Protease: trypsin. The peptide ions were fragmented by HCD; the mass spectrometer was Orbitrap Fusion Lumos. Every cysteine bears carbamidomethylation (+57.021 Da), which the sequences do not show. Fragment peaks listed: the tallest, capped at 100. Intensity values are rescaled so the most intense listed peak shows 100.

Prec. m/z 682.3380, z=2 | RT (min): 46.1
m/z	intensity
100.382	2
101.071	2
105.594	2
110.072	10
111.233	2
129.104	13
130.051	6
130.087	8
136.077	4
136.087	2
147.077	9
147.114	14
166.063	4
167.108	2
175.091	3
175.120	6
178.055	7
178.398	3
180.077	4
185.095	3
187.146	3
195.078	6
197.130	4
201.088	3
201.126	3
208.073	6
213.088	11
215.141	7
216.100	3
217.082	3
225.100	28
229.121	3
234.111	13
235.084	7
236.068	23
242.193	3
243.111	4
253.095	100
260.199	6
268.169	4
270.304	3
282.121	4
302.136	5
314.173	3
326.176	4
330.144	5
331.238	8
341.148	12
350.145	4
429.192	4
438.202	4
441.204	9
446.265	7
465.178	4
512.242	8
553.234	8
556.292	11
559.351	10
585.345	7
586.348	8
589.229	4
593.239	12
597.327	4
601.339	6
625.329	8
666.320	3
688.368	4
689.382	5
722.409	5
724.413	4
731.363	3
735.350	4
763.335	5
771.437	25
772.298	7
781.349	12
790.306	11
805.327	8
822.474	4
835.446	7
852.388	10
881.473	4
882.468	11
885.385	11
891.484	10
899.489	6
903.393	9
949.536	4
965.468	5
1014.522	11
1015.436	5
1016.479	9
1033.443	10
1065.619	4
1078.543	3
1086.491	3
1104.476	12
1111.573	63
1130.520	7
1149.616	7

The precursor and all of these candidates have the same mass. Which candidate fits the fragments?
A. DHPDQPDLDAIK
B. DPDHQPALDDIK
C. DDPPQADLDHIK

A, that is, DHPDQPDLDAIK. Matched b and y fragment ions: 16 for A, 8 for B and 5 for C.

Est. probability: 99%
Labelled peaks: 147.114: y1+, 260.199: y2+, 331.238: y3+, 446.265: y4+, 559.351: y5+, 771.437: y7+, 899.489: y8+, 1014.522: y9+, 1111.573: y10+, 556.292: y10++, 253.095: b2+, 350.145: b3+, 465.178: b4+, 593.239: b5+, 805.327: b7+, 1033.443: b9+, 1104.476: b10+, 129.104: y1-H2O+, 130.087: y1-NH3+, 881.473: y8-H2O+, 882.468: y8-NH3+, 235.084: b2-H2O+, 1015.436: b9-H2O+, 225.100: a2+, 185.095: int. PD-CO, 201.126: int. DL-CO, 213.088: int. PD, 229.121: int. DL, 326.176: int. PDL, 341.148: int. PDQ, 438.202: int. PDQP, 441.204: int. PDLD, 512.242: int. PDLDA, 553.234: int. PDQPD, 625.329: int. PDLDAI, 666.320: int. PDQPDL, 101.071: imm(Q), 110.072: imm(H)